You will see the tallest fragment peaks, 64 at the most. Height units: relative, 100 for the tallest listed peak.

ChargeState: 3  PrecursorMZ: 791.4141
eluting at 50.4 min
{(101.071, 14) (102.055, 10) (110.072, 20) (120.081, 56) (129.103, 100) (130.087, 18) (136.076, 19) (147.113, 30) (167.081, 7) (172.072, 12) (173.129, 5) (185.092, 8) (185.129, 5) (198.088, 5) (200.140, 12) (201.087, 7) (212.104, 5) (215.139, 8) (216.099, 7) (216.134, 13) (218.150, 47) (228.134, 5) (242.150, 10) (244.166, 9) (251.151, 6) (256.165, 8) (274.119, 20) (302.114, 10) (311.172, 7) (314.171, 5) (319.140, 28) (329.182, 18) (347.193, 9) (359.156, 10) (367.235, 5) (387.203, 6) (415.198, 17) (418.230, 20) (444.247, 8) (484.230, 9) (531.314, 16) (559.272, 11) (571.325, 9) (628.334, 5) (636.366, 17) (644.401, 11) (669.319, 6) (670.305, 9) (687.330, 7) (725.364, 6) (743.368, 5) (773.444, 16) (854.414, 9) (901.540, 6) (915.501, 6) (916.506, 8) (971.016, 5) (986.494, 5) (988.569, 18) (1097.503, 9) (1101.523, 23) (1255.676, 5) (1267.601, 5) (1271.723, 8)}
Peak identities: y1 +K (147.113); y2 +A (218.150); y3 +E (347.193); y4 +A (418.230); y5 +L (531.314); y6 +I (644.401); y7 +E (773.444); y8 +K (901.540); y9 +S (988.569); y12 +PSV (1271.723); y12^2 (636.366); y17^2 (915.501); y18^2 +Q[Ammonia-loss] (971.016); b2 +NG (172.072); b3 +F (319.140); b7 (743.368); b9 +KD (986.494); b10 +D (1101.523); y1-18 (129.103); y1-17 (130.087); y2-18 (200.140); y3-18 (329.182); b3-17 (302.114); b4-17 (415.198); b7-18 (725.364); b12-18 (1267.601); int PS-18 (167.081); int PS (185.092); int LA (185.129); int AE (201.087); int SK (216.134); int LAE (314.171); int KDD (359.156); int SLKD (444.247); int PSVSKE (628.334); immonium E (102.055); immonium F (120.081)
Candidate peptides:
- NGFIQ[Ammonia-loss]SLKDDPSVSKEILAEAK [0.75]
Observed mass: 2371.220 Da

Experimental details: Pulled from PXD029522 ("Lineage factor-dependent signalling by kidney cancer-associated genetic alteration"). Material from Homo sapiens was analysed. The sample: material: cells; health: clear cell renal cell carcinoma; treatment: anti-HIF2A pull-down. The protease here was trypsin. MS2 spectra: HCD, acquired on Q Exactive.